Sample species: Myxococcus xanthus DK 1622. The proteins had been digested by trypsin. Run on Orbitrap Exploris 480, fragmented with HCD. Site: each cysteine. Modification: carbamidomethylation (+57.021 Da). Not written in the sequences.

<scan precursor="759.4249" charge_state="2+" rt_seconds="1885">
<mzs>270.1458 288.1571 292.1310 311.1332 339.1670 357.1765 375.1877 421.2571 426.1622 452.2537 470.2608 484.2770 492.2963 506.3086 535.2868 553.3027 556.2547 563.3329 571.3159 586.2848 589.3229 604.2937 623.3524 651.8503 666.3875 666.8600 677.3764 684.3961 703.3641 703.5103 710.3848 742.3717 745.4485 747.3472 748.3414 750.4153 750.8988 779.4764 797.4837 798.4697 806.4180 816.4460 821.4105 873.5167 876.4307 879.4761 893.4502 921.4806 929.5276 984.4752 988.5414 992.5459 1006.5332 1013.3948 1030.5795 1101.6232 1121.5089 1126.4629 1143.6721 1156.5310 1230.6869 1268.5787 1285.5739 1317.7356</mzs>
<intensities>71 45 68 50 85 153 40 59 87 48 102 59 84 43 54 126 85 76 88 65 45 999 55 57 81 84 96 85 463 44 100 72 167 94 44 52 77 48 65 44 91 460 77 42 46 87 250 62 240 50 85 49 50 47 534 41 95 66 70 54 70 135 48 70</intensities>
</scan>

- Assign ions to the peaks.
  270.1458 -> b3-H2O; 288.1571 -> b3; 357.1765 -> b4-H2O; 375.1877 -> b4; 470.2608 -> b5-H2O; 563.3329 -> y11-H2O 2+; 571.3159 -> b6-H2O; 586.2848 -> y6-H2O; 589.3229 -> b6; 604.2937 -> y6; 684.3961 -> b7-H2O; 703.3641 -> y7; 750.4153 -> precursor-H2O 2+; 750.8988 -> precursor-NH3 2+; 797.4837 -> b8-H2O; 816.4460 -> y8; 929.5276 -> y9; 1030.5795 -> y10; 1143.6721 -> y11; 1230.6869 -> y12; 1317.7356 -> y13

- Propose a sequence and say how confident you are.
  1. SLSSLTLLVPSDASK (prob. 99%)